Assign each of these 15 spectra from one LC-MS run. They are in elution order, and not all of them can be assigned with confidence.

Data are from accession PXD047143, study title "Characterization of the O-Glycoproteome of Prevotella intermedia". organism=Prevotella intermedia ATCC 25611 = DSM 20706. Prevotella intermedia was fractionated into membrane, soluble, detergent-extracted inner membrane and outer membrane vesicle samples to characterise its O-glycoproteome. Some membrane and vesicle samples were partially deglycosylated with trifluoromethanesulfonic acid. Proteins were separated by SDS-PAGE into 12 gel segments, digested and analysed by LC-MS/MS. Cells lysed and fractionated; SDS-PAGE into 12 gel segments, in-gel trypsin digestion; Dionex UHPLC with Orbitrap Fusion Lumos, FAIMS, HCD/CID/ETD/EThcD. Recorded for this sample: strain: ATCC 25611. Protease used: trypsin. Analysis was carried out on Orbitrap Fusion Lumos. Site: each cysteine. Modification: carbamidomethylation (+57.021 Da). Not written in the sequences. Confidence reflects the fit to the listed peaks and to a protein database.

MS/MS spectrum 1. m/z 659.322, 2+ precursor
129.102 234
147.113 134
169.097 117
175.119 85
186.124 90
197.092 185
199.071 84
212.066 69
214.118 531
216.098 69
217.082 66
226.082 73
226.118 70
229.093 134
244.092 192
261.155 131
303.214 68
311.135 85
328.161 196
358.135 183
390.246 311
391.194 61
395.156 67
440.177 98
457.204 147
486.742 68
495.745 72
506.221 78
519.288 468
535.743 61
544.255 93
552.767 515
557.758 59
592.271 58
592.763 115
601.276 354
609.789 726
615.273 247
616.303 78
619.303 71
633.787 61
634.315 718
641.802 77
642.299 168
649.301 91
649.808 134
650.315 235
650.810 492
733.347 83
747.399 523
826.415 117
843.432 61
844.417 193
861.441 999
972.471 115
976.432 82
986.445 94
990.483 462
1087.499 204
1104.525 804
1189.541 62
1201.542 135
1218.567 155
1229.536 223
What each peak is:
129.102	y1-H2O
147.113	y1
186.124	a2
197.092	b2-NH3
199.071	internal-ES-H2O
214.118	b2
216.098	internal-NE-CO
217.082	internal-ES
226.082	internal-NE-H2O
229.093	internal-NN
244.092	internal-NE
303.214	y2
311.135	b3-NH3
328.161	b3
358.135	internal-NNE
390.246	y3
440.177	b4-NH3
457.204	b4
486.742	y8-H2O++
495.745	y8++
519.288	y4
544.255	y9-NH3++
552.767	y9++
601.276	y10-NH3++
609.789	y10++
616.303	y5-H2O
634.315	y5
650.315	p-H2O++
650.810	p-NH3++
747.399	y6
843.432	y7-H2O
844.417	y7-NH3
861.441	y7
972.471	y8-H2O
990.483	y8
1087.499	y9-NH3
1104.525	y9
1201.542	y10-NH3
1218.567	y10
Possible peptides:
- VNNENLDESRK 99%
Backbone bonds with an ion: 10 of 10
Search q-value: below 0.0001
Stretches of unproven order: none

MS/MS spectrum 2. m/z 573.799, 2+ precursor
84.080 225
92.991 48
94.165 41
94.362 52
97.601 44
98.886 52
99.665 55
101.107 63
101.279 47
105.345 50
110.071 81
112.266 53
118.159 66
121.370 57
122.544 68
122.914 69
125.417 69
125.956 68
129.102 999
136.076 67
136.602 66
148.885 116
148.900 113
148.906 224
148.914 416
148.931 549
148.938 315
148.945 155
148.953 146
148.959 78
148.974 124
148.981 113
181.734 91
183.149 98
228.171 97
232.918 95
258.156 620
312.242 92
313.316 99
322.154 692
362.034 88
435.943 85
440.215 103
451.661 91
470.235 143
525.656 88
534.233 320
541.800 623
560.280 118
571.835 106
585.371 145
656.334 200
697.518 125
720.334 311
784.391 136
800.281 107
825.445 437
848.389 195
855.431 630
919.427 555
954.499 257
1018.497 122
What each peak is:
84.080	immonium K-NH3
101.107	a1
228.171	b2
258.156	y2-CH4SO
322.154	y2
470.235	y4-CH4SO
534.233	y4
541.800	p-CH4SO++
656.334	y6-CH4SO
720.334	y6
784.391	y7-CH4SO
825.445	b8
848.389	y7
855.431	y8-CH4SO
919.427	y8
954.499	y9-CH4SO
1018.497	y9
Possible peptides:
- KVAQSVPDM[Oxidation]R 99%
Backbone bonds with an ion: 6 of 9
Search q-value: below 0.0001
Stretches of unproven order: S5-V6, P7-D8, M9-R10

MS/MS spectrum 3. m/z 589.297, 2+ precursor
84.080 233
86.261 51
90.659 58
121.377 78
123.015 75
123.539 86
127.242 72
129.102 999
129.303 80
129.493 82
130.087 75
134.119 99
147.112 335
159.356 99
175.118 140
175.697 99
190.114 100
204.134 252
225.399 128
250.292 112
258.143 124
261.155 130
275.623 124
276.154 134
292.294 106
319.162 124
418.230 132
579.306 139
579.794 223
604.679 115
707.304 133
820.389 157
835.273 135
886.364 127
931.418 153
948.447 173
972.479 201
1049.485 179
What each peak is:
84.080	immonium K-NH3
129.102	y1-H2O
130.087	y1-NH3
147.112	y1
258.143	y2-H2O
276.154	y2
418.230	y4
707.304	y6
820.389	y7
931.418	y8-NH3
948.447	y8
1049.485	y9
Possible peptides:
- KTQLCEAAEK 99%
Backbone bonds with an ion: 7 of 9
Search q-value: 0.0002
Stretches of unproven order: C5-E6

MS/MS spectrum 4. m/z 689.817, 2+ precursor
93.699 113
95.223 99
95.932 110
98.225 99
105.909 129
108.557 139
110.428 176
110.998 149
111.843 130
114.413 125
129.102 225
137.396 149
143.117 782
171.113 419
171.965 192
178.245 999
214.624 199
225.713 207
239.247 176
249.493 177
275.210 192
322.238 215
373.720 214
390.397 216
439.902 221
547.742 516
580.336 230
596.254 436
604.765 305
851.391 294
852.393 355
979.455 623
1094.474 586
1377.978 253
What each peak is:
129.102	y1-H2O
143.117	a2
171.113	b2
275.210	y2
547.742	y10++
596.254	y11-NH3++
604.765	y11++
851.391	y7
979.455	y9
1094.474	y10
Possible peptides:
- GLNDGATNMDDKK 90%
Backbone bonds with an ion: 5 of 12
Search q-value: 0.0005
Stretches of unproven order: G1-L2, G5-A6, T7-D11

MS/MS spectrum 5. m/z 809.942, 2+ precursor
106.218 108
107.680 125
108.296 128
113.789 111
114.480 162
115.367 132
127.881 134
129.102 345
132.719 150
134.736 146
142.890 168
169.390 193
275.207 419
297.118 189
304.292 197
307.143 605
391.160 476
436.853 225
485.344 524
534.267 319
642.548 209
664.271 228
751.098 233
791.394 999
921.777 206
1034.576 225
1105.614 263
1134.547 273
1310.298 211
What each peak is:
129.102	y1-H2O
275.207	y2
485.344	y4
1034.576	y9
1105.614	y10
1134.547	b11
Possible peptides:
- KANEAASYVAEPIKK 90%
Backbone bonds with an ion: 4 of 14
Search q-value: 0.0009
Stretches of unproven order: K1-A5, S7-E11, P12-I13

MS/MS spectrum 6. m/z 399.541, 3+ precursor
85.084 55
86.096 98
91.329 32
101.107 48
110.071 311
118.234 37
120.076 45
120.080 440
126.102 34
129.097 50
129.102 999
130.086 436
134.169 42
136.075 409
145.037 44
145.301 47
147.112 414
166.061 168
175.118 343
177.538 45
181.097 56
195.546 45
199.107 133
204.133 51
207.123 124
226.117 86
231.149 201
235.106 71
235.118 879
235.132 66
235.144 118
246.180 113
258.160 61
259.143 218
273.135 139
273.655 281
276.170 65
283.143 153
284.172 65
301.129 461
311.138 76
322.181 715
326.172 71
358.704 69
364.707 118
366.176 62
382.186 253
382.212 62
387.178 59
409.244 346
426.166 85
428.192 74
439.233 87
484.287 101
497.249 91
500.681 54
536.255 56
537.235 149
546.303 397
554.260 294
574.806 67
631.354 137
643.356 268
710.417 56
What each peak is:
101.107	a1
110.071	immonium H
120.080	immonium F
129.102	y1-H2O
130.086	y1-NH3
136.075	immonium Y
147.112	y1
207.123	internal-PH-CO
235.118	internal-PH
246.180	y2
258.160	b2-H2O
259.143	b2-NH3
273.135	internal-HY-CO
273.655	y4++
276.170	b2
283.143	internal-FY-CO
301.129	internal-HY
311.138	internal-FY
322.181	y5++
409.244	y3
426.166	internal-FYD
439.233	b3
497.249	internal-PHYV
537.235	b4-NH3
546.303	y4
554.260	b4
643.356	y5
Possible peptides:
- KFYDPHYVK 99%
Backbone bonds with an ion: 7 of 8
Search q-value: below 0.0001
Stretches of unproven order: K1-F2

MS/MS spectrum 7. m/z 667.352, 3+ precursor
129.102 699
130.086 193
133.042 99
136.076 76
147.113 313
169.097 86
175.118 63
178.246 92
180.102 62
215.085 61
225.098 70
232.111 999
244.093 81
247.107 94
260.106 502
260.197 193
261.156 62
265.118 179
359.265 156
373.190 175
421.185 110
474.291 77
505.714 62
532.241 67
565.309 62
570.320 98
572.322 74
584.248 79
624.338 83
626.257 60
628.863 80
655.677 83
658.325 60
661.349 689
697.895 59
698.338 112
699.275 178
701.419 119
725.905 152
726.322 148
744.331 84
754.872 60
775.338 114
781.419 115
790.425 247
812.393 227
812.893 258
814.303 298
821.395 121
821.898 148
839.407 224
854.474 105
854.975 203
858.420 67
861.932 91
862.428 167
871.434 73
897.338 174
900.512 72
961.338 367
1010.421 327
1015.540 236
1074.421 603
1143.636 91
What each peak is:
129.102	y1-H2O
130.086	y1-NH3
136.076	immonium Y
147.113	y1
260.197	y2
265.118	a2
359.265	y3
474.291	y4
532.241	b4-H2O
572.322	y10++
624.338	y16+++
628.863	y11++
661.349	p-H2O+++
698.338	b12-H2O++
701.419	y6
725.905	y13++
726.322	b6-H2O
744.331	b6
754.872	b13-H2O++
781.419	y14-H2O++
790.425	y14++
812.393	b14-H2O++
812.893	b14-H2O++ isotope
821.395	b14++
821.898	b14++ isotope
839.407	b7-H2O
854.474	y15++
854.975	y15++ isotope
861.932	b15-H2O++
862.428	b15-H2O++ isotope
900.512	y8
1015.540	y9
1143.636	y10
Possible peptides:
- EYKEGHIKDAQNIDVLK 99%
Backbone bonds with an ion: 13 of 16
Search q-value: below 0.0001
Stretches of unproven order: G5-H6, A10-Q11, N12-I13

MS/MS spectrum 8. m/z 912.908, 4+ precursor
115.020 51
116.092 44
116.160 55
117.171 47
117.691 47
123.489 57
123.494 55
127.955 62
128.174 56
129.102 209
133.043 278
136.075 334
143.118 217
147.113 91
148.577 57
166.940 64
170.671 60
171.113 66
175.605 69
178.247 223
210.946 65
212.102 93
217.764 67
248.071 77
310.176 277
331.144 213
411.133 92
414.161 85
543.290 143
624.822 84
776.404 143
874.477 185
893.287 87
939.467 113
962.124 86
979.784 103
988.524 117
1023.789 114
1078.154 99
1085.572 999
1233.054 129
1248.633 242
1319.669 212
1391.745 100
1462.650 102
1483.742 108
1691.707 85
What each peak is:
129.102	y1-H2O
133.043	immonium C(cam)
136.075	immonium Y
143.118	a2
147.113	y1
171.113	b2
212.102	internal-NP
248.071	internal-CS
310.176	y2
331.144	b3
411.133	internal-CSY
414.161	internal-PSDN
543.290	y9++
624.822	y10++
874.477	y7
979.784	y27+++
988.524	y8
1085.572	y9
1233.054	y22++
1248.633	y10
1319.669	y11
Possible peptides:
- GLCSYMGDATKPSDNPDNGDAYAYPNPVRPDYK 90%
Backbone bonds with an ion: 11 of 32
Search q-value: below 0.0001
Stretches of unproven order: G1-L2, S4-M6, G7-K11, P12-Y22, P27-D31

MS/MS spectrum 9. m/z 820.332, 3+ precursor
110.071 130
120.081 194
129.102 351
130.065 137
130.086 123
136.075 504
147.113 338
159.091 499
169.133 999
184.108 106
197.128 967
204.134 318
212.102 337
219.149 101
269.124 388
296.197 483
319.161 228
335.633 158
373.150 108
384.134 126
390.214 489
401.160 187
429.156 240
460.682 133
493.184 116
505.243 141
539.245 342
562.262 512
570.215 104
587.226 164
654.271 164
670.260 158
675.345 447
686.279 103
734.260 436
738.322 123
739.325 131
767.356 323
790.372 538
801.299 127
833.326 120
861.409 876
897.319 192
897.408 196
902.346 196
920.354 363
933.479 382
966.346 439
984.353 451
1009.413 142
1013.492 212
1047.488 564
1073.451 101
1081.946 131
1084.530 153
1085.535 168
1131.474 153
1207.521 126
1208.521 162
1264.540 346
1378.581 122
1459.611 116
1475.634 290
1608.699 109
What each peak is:
110.071	immonium H
129.102	y1-H2O
130.086	y1-NH3
136.075	immonium Y
147.113	y1
159.091	immonium W
184.108	internal-PN-CO
212.102	internal-PN
269.124	internal-PNG
373.150	internal-WAD
390.214	y3
401.160	a4
429.156	b4
505.243	y4
562.262	y5
587.226	b6
670.260	b7-CH4SO
675.345	y6
734.260	b7
738.322	y13++
790.372	y7
833.326	b8-CH4SO
861.409	y8
897.319	b8
920.354	b9-CH4SO
966.346	b9-H2O
984.353	b9
1047.488	y9
1207.521	y10
1208.521	y10 isotope
1264.540	y11
1378.581	y12
1475.634	y13
Possible peptides:
- SM[Oxidation]GHSAM[Oxidation]YSPNGCWADLGDGWK 99%
Backbone bonds with an ion: 16 of 21
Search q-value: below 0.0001
Stretches of unproven order: S1-H4, S5-A6, G20-W21

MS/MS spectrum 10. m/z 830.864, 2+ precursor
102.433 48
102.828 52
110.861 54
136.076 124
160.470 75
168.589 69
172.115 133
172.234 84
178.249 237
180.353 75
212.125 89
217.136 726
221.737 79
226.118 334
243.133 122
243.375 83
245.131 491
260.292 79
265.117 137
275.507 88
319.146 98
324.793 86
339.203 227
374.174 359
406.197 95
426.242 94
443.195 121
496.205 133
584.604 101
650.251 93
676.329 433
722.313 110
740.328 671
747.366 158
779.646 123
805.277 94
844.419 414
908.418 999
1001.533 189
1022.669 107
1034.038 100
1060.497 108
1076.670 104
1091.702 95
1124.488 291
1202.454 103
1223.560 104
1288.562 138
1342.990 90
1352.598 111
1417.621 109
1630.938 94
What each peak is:
136.076	immonium Y
217.136	a2
243.133	internal-LE
245.131	b2
374.174	b3
406.197	internal-LEY
496.205	y4
676.329	y6-CH4SO
722.313	y6-H2O
740.328	y6
747.366	y7-CH4SO
844.419	y8-CH4SO
908.418	y8
1060.497	y10-CH4SO
1124.488	y10
1223.560	y11-CH4SO
1352.598	y12-CH4SO
Possible peptides:
- MLEYSEPAPFDM[Oxidation]SK 90%
Backbone bonds with an ion: 6 of 13
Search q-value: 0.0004
Stretches of unproven order: M1-L2, S5-E6, P7-A8, P9-F10, D11-K14

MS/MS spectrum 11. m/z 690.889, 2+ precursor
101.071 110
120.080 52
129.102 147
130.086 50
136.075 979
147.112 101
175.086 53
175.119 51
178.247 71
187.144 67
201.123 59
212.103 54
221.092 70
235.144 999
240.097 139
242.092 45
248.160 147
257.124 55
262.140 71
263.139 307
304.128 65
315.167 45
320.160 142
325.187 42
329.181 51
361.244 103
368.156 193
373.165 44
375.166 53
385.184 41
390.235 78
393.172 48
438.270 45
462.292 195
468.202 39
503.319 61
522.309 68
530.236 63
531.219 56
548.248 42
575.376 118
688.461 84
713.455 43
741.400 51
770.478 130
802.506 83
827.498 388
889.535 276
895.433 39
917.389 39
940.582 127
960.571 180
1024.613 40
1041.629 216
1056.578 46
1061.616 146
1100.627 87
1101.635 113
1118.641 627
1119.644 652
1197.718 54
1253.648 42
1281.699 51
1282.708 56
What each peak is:
129.102	y1-H2O
130.086	y1-NH3
136.075	immonium Y
147.112	y1
221.092	internal-YG
235.144	a2
248.160	y2
263.139	b2
315.167	internal-SNL
320.160	b3
361.244	y3
462.292	y4
522.309	y10-H2O++
575.376	y5
688.461	y6
802.506	y7
889.535	y8
960.571	y9
1061.616	y10
1100.627	y11-H2O
1101.635	y11-H2O isotope
1118.641	y11
1119.644	y11 isotope
1281.699	y12
1282.708	y12 isotope
Possible peptides:
- VYGTASNLLTLTK 50%
- VYGTASNILTLTK 50%

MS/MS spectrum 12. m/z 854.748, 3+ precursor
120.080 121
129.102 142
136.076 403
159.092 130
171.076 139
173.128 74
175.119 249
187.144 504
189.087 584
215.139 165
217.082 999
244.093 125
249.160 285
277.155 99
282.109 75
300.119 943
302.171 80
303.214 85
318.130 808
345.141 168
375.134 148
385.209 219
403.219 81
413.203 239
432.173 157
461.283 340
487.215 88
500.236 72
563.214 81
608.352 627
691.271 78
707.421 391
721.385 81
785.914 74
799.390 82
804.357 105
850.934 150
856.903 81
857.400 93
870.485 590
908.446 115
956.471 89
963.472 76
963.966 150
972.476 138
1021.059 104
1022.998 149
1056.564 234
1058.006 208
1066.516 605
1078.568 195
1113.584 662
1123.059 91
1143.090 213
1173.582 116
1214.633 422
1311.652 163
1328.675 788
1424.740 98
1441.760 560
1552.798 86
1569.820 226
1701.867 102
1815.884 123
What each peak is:
120.080	immonium F
136.076	immonium Y
159.092	immonium W
175.119	y1
187.144	internal-TI-CO
189.087	a2
215.139	internal-TI
217.082	b2
244.093	internal-QD
300.119	b3-H2O
302.171	internal-TIS
303.214	y2
318.130	b3
345.141	internal-TQD
375.134	internal-QDM
403.219	internal-TIST
413.203	b4-H2O
432.173	internal-STQD
461.283	y4
500.236	b5-H2O
608.352	y5
707.421	y6
721.385	y12++
850.934	y14++
870.485	y7
908.446	y15++
963.472	y16-H2O++
963.966	y16-NH3++
972.476	y16++
1022.998	y17++
1056.564	y8
1058.006	y18-NH3++
1066.516	y18++
1113.584	y9
1123.059	y19++
1173.582	y20++
1214.633	y10
1311.652	y11-NH3
1328.675	y11
1424.740	y12-NH3
1441.760	y12
1552.798	y13-NH3
1569.820	y13
1815.884	y15
Possible peptides:
- SETISTQDMQLNTGWYVFGTKR 99%
Backbone bonds with an ion: 19 of 21
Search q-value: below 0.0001
Stretches of unproven order: S1-E2, G19-T20

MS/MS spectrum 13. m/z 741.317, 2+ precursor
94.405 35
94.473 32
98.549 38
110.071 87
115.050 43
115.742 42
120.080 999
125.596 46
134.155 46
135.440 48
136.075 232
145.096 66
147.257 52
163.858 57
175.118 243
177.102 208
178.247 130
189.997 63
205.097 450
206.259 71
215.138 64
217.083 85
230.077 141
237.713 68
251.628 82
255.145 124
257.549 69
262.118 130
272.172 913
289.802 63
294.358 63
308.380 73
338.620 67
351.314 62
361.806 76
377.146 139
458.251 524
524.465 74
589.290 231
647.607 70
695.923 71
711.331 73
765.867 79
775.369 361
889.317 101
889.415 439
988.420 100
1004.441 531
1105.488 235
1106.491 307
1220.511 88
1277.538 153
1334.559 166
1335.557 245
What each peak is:
115.050	internal-GG
120.080	immonium F
175.118	y1
177.102	a2
205.097	b2
217.083	internal-DT
230.077	internal-DN
255.145	y2-NH3
262.118	b3
272.172	y2
377.146	b4
458.251	y3
589.290	y4
775.369	y5
889.415	y6
1004.441	y7
1105.488	y8
1106.491	y8 isotope
1220.511	y9
1277.538	y10
1334.559	y11
1335.557	y11 isotope
Possible peptides:
- FGGDTDNWMWPR 99%
Backbone bonds with an ion: 11 of 11
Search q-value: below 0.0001
Stretches of unproven order: none

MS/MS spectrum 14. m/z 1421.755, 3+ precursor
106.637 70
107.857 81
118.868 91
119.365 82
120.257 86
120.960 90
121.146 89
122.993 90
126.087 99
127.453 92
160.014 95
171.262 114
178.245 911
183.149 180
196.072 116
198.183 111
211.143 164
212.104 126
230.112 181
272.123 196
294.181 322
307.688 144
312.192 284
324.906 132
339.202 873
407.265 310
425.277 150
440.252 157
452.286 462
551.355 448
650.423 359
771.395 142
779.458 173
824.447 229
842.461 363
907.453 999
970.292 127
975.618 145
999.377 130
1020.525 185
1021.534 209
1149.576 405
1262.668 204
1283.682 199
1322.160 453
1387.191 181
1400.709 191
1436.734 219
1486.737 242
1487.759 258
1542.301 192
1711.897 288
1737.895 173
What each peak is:
212.104	internal-AGT-H2O
230.112	internal-AGT
272.123	b3-H2O
294.181	internal-PLT-H2O
312.192	internal-PLT
339.202	internal-QPL
425.277	internal-PLTL
440.252	internal-TQPL
452.286	internal-LPLQ
551.355	internal-PLQLV
650.423	internal-PLQLVV
824.447	b8-H2O
842.461	b8
907.453	y8
1020.525	y9
1021.534	y9 isotope
1149.576	y10
1262.668	y11
1322.160	y25++
1486.737	y13
1542.301	y29++
Possible peptides:
- STTQPLTLPLQLVVEPAAGTTMSELVVSHIELPNYTEVGK 60%

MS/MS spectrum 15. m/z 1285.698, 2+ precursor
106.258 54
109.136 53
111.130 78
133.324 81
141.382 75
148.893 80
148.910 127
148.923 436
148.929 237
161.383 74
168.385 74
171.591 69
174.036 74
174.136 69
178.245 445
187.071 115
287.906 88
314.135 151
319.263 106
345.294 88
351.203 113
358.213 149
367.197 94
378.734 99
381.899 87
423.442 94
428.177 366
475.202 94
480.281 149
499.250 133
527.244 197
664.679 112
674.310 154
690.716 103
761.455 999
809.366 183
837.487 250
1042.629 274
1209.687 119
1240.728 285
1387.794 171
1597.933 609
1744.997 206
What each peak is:
187.071	b2
314.135	internal-PSE
358.213	internal-FPI
367.197	internal-PTPA
428.177	internal-PSEN
480.281	internal-PTPAI
527.244	internal-PSENV
674.310	internal-PSENVF
761.455	y7
809.366	b8-NH3
1042.629	y10
1240.728	y12
1387.794	y13
1597.933	y15
1744.997	y16
Possible peptides:
- GELPSENVFPIFPTPAIPFIGTVK 90%
Backbone bonds with an ion: 7 of 23
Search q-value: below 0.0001
Stretches of unproven order: G1-E2, L3-V8, P10-I11, P13-T14, P15-I17, P18-K24